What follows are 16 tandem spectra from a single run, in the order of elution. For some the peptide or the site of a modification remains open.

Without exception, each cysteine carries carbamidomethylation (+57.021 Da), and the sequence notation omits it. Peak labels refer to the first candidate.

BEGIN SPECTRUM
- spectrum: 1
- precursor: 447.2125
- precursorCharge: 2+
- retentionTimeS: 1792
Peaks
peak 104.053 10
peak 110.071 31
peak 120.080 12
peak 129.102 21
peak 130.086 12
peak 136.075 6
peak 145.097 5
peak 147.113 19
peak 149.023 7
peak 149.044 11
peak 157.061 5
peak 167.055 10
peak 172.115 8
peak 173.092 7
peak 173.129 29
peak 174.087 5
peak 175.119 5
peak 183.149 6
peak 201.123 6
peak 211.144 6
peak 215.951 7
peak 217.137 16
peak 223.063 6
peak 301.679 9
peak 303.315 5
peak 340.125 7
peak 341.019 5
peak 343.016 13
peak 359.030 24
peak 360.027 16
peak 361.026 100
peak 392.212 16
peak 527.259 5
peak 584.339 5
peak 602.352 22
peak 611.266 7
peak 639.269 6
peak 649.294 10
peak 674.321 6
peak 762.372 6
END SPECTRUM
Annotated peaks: none
Best match: no reliable match

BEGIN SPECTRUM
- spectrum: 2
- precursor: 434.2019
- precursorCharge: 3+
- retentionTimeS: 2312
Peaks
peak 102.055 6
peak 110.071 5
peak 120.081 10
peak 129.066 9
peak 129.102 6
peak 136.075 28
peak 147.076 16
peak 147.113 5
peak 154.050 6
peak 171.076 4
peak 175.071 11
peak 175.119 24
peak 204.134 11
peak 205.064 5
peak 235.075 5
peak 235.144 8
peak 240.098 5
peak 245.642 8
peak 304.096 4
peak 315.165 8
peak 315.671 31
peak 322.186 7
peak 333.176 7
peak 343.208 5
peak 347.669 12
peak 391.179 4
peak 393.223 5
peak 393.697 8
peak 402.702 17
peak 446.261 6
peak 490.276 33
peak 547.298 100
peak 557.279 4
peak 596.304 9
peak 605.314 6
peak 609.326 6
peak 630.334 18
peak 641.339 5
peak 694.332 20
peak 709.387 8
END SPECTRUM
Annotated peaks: none
Best match: no reliable match

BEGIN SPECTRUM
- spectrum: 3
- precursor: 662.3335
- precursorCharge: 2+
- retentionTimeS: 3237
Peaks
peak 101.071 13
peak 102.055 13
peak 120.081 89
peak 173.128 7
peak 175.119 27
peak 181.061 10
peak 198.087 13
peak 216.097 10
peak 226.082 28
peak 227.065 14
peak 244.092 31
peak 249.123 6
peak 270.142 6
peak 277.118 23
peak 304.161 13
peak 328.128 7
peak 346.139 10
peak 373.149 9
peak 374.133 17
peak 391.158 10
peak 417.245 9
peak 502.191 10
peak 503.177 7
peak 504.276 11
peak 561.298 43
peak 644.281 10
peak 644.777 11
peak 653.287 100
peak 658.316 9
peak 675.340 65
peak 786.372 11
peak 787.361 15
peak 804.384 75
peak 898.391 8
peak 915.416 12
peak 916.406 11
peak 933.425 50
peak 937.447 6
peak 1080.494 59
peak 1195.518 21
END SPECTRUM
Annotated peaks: none
Best match: unassigned

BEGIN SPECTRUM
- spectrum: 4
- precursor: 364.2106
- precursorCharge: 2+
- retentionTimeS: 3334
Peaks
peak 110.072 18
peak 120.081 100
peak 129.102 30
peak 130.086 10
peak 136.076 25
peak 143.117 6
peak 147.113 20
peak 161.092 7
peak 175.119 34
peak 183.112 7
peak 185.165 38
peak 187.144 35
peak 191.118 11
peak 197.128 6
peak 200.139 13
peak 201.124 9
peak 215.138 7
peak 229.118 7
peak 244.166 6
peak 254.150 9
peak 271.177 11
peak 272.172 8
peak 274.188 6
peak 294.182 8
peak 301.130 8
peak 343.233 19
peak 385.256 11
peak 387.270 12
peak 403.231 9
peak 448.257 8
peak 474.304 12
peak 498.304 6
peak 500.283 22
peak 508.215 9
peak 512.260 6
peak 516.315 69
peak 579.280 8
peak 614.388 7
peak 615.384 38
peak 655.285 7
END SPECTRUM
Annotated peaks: none
Best match: unidentified

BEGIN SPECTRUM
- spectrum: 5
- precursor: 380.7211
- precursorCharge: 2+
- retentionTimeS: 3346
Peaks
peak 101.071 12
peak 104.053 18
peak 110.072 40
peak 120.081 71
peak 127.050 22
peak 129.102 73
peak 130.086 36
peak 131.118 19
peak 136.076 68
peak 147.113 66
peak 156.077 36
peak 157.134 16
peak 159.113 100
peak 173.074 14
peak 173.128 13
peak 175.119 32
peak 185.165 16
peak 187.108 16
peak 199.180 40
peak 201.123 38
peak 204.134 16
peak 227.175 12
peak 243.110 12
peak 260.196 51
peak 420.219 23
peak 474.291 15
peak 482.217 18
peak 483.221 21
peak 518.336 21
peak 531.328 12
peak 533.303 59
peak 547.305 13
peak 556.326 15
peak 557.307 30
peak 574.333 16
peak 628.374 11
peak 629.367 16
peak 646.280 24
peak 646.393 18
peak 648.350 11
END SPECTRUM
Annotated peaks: none
Best match: no confident match

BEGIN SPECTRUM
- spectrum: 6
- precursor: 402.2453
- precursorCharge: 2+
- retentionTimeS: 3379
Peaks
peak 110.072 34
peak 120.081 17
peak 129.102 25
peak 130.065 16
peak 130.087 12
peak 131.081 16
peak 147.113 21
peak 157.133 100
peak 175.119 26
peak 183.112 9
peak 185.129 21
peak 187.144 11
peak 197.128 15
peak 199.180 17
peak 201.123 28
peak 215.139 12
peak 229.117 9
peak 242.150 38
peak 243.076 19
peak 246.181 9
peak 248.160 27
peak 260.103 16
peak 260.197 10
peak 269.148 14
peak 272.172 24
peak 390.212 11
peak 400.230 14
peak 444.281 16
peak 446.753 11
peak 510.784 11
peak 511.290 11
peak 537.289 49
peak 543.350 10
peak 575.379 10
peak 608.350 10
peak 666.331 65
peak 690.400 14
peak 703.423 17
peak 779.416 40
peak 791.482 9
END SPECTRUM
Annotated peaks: 129.102 (y1-H2O); 147.113 (y1); 197.128 (b2-H2O); 690.400 (y6); 130.087 (y1-NH3); 215.139 (b2); 187.144 (a2); 260.197 (y2)
Best match: ITDTLLK, probability 0.75

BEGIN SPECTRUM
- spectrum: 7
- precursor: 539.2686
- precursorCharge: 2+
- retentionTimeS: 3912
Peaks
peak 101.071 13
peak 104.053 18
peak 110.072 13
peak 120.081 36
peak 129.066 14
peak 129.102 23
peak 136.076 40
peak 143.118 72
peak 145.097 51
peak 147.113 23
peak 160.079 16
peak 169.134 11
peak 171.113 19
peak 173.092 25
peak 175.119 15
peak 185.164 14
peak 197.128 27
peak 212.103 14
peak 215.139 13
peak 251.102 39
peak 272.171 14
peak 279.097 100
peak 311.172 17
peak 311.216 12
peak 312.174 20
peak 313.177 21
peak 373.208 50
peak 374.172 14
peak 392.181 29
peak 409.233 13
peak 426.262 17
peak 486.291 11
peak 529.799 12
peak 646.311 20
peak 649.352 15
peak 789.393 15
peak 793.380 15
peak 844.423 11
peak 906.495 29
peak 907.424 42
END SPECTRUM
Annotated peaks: none
Best match: no confident match

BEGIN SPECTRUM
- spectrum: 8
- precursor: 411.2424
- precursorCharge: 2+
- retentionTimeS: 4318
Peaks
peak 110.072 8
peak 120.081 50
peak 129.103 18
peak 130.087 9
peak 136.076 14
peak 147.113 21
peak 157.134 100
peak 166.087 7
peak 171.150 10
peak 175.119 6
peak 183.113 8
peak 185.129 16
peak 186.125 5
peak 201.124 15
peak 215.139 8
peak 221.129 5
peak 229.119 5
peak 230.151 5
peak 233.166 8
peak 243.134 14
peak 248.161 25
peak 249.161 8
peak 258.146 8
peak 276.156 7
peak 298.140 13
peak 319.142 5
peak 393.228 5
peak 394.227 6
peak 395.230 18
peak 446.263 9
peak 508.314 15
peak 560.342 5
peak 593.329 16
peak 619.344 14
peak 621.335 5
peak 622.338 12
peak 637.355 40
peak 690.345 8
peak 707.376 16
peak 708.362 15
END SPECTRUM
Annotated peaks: none
Best match: unknown

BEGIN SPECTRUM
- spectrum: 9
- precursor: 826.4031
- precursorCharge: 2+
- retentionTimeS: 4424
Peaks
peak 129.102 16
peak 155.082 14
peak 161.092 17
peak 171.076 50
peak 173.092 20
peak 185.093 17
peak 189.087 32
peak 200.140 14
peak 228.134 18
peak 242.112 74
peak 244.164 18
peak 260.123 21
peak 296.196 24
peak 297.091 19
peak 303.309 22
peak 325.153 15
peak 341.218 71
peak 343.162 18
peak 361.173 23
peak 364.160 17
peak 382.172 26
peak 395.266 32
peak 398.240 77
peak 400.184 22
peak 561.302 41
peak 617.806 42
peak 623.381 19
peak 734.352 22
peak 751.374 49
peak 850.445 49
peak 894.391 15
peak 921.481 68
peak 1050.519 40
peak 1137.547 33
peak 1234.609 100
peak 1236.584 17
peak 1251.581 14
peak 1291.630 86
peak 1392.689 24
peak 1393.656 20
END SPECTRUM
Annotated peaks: none
Best match: unidentified

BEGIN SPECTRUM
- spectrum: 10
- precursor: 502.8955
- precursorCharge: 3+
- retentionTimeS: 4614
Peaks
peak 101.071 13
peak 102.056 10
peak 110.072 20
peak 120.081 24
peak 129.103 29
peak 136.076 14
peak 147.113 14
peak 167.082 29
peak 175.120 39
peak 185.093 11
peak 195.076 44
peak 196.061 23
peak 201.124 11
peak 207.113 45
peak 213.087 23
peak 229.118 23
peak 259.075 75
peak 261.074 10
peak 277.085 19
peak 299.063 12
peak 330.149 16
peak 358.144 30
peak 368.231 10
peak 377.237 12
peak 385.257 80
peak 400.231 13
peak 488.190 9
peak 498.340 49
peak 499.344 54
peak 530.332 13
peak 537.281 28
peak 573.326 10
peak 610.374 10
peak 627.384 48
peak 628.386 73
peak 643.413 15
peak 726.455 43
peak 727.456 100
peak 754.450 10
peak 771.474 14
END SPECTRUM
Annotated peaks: 129.103 (y1-H2O); 110.072 (imm H); 147.113 (y1); 136.076 (imm Y); 102.056 (imm E); 573.326 (y5)
Best match: NWYDSHMPESLK, probability 0.50

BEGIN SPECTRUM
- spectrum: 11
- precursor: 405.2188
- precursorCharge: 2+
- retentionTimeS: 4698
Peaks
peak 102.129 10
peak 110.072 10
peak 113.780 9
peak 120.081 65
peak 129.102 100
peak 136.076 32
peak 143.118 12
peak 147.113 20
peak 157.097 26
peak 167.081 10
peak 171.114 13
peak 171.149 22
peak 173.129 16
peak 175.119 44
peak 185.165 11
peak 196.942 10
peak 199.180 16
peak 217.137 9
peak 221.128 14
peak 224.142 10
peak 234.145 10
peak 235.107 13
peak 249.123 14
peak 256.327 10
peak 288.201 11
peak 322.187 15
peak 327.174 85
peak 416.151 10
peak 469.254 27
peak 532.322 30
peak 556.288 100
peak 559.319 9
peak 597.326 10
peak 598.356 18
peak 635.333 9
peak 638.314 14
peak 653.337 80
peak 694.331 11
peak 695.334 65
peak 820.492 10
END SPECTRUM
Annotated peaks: 556.288 (y4); 129.102 (a2); 327.174 (y5++); 653.337 (y5); 120.081 (imm F); 175.119 (y1); 469.254 (y3); 157.097 (b2); 322.187 (y2); 235.107 (int. SF); 635.333 (y5-H2O)
Best match: GVPSFFR, probability 0.85
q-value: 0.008; Order taken from the database: G1-V2

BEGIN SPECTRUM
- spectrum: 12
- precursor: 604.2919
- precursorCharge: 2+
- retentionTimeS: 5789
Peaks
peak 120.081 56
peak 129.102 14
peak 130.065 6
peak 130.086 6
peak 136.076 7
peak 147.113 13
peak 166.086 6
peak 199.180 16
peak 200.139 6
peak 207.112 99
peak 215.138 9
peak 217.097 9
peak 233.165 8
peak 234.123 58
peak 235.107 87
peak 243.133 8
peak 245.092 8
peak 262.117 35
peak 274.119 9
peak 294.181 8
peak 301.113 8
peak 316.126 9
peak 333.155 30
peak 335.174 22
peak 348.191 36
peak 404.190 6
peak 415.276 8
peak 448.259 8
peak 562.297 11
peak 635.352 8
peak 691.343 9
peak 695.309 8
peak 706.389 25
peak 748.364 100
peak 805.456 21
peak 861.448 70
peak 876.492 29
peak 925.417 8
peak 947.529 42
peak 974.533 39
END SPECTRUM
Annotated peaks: none
Best match: no confident match

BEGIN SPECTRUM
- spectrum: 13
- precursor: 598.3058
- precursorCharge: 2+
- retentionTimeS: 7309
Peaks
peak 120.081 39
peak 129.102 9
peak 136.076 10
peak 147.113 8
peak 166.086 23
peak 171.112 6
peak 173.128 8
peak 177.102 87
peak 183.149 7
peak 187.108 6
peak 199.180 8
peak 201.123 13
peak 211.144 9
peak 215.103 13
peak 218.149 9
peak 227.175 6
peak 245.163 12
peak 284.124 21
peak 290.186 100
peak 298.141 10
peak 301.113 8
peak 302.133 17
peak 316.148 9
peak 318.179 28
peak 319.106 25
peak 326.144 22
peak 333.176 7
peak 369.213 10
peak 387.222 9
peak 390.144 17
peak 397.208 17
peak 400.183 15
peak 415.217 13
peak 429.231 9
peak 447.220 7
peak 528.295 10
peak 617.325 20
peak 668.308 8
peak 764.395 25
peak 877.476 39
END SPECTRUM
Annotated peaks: 326.144 (y5-NH3++); 201.123 (b2); 136.076 (imm Y); 528.295 (b5); 298.141 (b3-H2O); 429.231 (b4); 316.148 (b3); 129.102 (y1-H2O); 173.128 (a2); 147.113 (y1); 668.308 (y5)
Best match: LSDIVYPNM(+15.99)K, probability 0.65

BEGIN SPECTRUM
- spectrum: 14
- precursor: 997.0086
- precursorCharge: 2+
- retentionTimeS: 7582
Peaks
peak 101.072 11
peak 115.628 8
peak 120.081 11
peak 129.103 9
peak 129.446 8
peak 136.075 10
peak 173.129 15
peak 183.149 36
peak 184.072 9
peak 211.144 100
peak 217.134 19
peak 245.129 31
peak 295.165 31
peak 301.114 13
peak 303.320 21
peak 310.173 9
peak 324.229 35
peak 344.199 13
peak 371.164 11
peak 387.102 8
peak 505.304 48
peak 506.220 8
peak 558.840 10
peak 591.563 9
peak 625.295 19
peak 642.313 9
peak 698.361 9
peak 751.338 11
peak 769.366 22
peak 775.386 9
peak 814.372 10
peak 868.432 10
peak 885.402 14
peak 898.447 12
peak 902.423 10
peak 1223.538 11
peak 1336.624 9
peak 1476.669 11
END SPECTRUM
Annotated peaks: 245.129 (b2); 217.134 (a2); 344.199 (b3); 898.447 (y7); 120.081 (imm F); 1476.669 (y12-NH3); 136.075 (imm Y); 129.103 (y1-H2O)
Best match: MIVRYGDLFPCALYFK, probability 0.55

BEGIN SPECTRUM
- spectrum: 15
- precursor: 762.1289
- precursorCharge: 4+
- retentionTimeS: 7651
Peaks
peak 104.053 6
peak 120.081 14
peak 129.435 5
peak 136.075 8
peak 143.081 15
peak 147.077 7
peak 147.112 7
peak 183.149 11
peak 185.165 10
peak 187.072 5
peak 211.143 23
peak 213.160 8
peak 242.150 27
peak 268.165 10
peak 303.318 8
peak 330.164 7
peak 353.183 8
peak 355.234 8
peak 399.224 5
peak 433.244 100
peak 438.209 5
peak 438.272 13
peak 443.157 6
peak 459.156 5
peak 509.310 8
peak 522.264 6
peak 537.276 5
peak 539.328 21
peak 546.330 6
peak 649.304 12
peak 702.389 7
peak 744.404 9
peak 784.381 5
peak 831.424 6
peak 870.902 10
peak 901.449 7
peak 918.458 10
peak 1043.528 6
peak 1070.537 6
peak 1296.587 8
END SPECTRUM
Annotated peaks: none
Best match: unknown

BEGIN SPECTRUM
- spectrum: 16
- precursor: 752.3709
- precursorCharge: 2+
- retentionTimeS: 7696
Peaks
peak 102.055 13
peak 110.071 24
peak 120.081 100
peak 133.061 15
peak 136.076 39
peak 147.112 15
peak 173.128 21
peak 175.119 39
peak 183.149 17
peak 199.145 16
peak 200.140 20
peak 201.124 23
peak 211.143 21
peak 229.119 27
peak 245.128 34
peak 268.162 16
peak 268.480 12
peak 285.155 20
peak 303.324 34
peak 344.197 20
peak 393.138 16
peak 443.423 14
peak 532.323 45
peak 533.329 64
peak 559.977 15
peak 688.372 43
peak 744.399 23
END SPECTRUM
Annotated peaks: none
Best match: unidentified

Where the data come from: The proteins were cleaved with trypsin. For these spectra the fragmentation method was HCD.